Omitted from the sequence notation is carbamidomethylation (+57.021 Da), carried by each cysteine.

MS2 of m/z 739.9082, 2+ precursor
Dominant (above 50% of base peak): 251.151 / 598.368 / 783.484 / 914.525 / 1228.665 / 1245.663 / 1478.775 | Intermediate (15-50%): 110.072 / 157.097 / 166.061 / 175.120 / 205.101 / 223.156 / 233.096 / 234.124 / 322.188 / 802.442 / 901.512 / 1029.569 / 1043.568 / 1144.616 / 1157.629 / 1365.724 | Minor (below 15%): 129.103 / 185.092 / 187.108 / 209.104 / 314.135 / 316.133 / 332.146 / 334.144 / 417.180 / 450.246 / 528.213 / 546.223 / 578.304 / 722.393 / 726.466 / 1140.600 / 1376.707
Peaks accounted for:
1228.665  y11
251.151  b2
1157.629  y10
802.442  y7
1365.724  y12
322.188  b3
1029.569  y9
901.512  y8
175.120  y1
157.097  internal VG
110.072  imm H
223.156  a2
209.104  internal HA
450.246  b4
129.103  internal VG-CO
1140.600  y10-NH3
578.304  b5
Best candidate: LHAQQVGLQVTER (prob. 99%)
Theoretical neutral mass: 1477.8001 Da | Precursor error: +1.2 ppm | Intensity explained: 47% | Bond coverage: 7 of 12 | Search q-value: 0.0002 | Taxon: Streptomyces rimosus | Measured neutral mass: 1477.802 Da | Stretches of unproven order: G7-E12

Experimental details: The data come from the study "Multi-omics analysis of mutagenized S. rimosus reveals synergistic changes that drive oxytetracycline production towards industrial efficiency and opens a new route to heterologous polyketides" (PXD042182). The sample comes from Streptomyces rimosus subsp. rimosus. Recorded for this sample: material: cells. The peptides come from proteins digested with trypsin. The mass spectrometer used for acquisition was Q Exactive HF. Peaks come from MaxQuant's processed lists, in which most multiply charged fragments are given as 1+.